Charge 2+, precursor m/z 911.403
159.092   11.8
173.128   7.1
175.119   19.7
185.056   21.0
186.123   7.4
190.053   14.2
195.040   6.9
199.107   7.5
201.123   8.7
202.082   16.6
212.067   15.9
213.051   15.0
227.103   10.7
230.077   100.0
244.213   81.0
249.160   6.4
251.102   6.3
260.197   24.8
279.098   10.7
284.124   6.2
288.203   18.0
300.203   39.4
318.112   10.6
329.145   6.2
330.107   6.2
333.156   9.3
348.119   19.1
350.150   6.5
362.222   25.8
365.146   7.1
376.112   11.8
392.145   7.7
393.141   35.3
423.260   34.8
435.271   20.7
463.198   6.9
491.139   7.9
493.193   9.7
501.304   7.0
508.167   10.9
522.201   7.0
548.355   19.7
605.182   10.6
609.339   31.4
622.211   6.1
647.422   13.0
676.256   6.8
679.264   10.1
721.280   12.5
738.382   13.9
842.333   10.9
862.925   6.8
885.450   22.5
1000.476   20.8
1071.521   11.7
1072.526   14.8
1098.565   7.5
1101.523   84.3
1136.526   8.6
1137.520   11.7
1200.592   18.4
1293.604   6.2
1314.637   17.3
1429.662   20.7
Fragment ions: 260.197 -> y2 | 423.260 -> y3 | 609.339 -> y4 | 738.382 -> y5 | 885.450 -> y6 | 1000.476 -> y7 | 1101.523 -> y8 | 1200.592 -> y9 | 1314.637 -> y10 | 1429.662 -> y11 | 230.077 -> b2 | 393.141 -> b3 | 508.167 -> b4 | 622.211 -> b5 | 721.280 -> b6 | 212.067 -> b2-H2O | 213.051 -> b2-NH3 | 376.112 -> b3-NH3 | 491.139 -> b4-NH3 | 605.182 -> b5-NH3 | 202.082 -> a2 | 365.146 -> a3 | 173.128 -> internal-VT-CO | 201.123 -> internal-VT | 251.102 -> internal-YD-CO | 279.098 -> internal-YD | 329.145 -> internal-DNV | 350.150 -> internal-WY | 392.145 -> internal-DFE | 463.198 -> internal-FEW | 493.193 -> internal-TDFE | 159.092 -> immonium W
Likeliest peptide: DNYDNVTDFEWYLK
Certainty: high, 99%
Modified residues: none
Molecular formula: C84H112N18O28
Theoretical neutral mass: 1820.7893 Da
Explained intensity: 57%
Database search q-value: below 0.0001
Source protein: AP-3 complex subunit delta (EHI_164810, C4M1X4)
Protein's organism: Entamoeba histolytica

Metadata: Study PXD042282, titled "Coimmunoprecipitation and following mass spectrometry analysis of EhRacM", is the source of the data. Material from Entamoeba histolytica HM-1:IMSS was analysed. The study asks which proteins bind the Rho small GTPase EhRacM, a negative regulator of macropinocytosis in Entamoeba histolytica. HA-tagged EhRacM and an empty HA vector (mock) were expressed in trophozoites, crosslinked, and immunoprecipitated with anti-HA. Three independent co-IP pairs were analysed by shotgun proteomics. Conditions of this sample: strain: HM-1:IMSS; material: trophozoites; genotype: empty vector (pEhEx-HA mock); treatment: DSP crosslinking; medium: BIS medium; extract: anti-HA co-immunoprecipitation eluate. Digest: trypsin. What were the spectra measured on? Orbitrap Fusion Lumos.